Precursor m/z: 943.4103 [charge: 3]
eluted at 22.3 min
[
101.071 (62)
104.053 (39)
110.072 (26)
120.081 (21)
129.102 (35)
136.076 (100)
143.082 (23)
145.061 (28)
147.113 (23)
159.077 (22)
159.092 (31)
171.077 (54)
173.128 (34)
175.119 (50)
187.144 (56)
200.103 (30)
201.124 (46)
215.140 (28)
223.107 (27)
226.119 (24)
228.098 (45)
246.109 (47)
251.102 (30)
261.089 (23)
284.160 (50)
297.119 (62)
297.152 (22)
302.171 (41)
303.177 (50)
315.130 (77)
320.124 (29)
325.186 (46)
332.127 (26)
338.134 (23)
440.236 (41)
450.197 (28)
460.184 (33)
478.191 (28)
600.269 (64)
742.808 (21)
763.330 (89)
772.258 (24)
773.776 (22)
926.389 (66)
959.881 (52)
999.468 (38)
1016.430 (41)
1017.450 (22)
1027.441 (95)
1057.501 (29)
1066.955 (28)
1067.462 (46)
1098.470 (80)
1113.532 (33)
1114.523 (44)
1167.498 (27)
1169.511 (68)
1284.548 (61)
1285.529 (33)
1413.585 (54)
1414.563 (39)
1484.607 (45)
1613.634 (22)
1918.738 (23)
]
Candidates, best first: {"SGTSYSLTISSMEAEDAATYYC[Carbamidomethyl]HQR": 0.99}
Modified residues: carbamidomethylation on C22; Formula: C118H178N32O45S2; Error: +0.9 ppm; Explained intensity: 73%; Bond coverage: 18 of 24; Neutral mass: 2827.209 Da; Cleavage: one end was not made by the enzyme
Identified fragments: imm Y (136.076), y7 (1027.441), y5 (763.330), y8 (1098.470), b4-H2O (315.130), y9 (1169.511), y6 (926.389), y4 (600.269), imm Q (101.071), y10 (1284.548), int. LT-CO (187.144), y11 (1413.585), y16++ (959.881), y2 (303.177), int. SLT-H2O (284.160), y1 (175.119), b3 (246.109), int. SL (201.124), y18++ isotope (1067.462), y12 (1484.607), b3-H2O (228.098), y3 (440.236), y17++ (1016.430), int. SLT (302.171), imm M (104.053), int. SL-CO (173.128), int. SY (251.102), int. SYS-H2O (320.124), b2 (145.061), b5-H2O (478.191), int. LT (215.140), y18++ (1066.955), int. SY-CO (223.107), int. MEA (332.127), imm H (110.072), int. ME (261.089), int. SYS (338.134), y16 (1918.738), int. AA (143.082), y13 (1613.634), int. GT (159.077), y12++ (742.808)

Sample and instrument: Peptides were produced with trypsin as the protease. Measured on Q Exactive HF (HCD).